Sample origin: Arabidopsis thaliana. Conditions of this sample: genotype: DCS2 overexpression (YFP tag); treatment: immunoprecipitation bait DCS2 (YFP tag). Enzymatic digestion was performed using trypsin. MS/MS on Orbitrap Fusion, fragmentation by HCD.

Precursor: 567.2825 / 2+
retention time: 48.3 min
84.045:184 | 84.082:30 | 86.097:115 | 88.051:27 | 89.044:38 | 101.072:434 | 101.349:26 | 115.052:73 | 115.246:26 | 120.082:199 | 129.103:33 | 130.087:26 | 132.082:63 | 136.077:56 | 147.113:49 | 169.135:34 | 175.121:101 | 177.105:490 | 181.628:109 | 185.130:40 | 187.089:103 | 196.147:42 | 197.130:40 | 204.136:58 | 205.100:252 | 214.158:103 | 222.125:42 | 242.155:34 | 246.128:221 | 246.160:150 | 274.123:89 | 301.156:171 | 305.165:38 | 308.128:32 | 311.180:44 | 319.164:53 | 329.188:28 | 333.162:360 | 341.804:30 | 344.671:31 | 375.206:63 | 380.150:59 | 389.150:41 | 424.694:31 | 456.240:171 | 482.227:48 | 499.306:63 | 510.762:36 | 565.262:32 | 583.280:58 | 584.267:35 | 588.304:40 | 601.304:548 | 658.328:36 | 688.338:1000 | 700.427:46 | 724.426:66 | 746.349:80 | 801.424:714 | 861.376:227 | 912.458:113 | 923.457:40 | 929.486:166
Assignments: 84.045 = immonium E-H2O | 86.097 = immonium L/I | 101.072 = immonium Q | 120.082 = immonium F | 175.121 = y1 | 177.105 = a2 | 187.089 = b2-H2O | 205.100 = b2 | 214.158 = internal-QI-CO | 242.155 = internal-QI | 246.160 = y2 | 301.156 = y5^2 | 305.165 = a3 | 329.188 = internal-QIS | 333.162 = b3 | 344.671 = y6^2 | 375.206 = y3 | 456.240 = y8-H2O^2 | 601.304 = y5 | 688.338 = y6 | 801.424 = y7 | 912.458 = y8-NH3 | 929.486 = y8
Call: GFQISPEEAR 0.99
Chemical formula: C49H76N14O17
Theoretical neutral mass: 1132.5513 Da
Mass error: -0.7 ppm
Intensity explained: 72%
Bonds covered: 7 of 9
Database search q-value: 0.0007
Cleavage: one end was not made by the enzyme
Order taken from the database: G1-F2, P6-E7